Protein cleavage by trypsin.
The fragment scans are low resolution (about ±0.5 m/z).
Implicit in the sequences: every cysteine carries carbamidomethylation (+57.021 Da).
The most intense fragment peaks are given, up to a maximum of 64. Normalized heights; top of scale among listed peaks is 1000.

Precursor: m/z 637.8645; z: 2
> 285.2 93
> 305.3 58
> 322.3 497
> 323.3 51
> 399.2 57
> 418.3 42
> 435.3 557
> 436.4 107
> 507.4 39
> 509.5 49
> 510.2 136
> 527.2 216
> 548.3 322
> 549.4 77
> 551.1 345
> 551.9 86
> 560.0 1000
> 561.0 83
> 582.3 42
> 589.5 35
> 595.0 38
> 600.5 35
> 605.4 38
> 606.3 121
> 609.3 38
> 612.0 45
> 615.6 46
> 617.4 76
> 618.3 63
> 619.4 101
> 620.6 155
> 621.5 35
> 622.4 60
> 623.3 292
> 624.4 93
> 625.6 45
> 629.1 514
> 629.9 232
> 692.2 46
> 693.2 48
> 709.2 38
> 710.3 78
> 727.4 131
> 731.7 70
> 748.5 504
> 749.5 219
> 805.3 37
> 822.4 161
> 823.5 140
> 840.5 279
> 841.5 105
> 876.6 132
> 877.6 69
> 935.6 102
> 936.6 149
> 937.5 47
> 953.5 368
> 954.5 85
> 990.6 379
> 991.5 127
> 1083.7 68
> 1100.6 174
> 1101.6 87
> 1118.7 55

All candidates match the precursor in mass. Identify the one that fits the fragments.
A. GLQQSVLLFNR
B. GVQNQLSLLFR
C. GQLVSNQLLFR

B, GVQNQLSLLFR.

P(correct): 99%
Peak assignments: 322.3 y2 +FR | 435.3 y3 +L | 548.3 y4 +L | 748.5 y6 +LS | 876.6 y7 +Q | 990.6 y8 +N | 1118.7 y9 +Q | 560.0 y9^2 | 285.2 b3 +GVQ | 399.2 b4 +N | 527.2 b5 +Q | 727.4 b7 +LS | 840.5 b8 +L | 953.5 b9 +L | 1100.6 b10 +F | 305.3 y2-NH3 | 418.3 y3-NH3 | 617.4 y5-H2O | 510.2 b5-NH3 | 622.4 b6-H2O | 623.3 b6-NH3 | 710.3 b7-NH3 | 822.4 b8-H2O | 935.6 b9-H2O | 936.6 b9-NH3 | 1083.7 b10-NH3 | 629.1 precursor-H2O^2 | 436.4 y3 isotope | 549.4 y4 isotope | 624.4 b6-NH3 isotope | 749.5 y6 isotope | 841.5 b8 isotope | 877.6 y7 isotope | 937.5 b9-NH3 isotope | 954.5 b9 isotope | 991.5 y8 isotope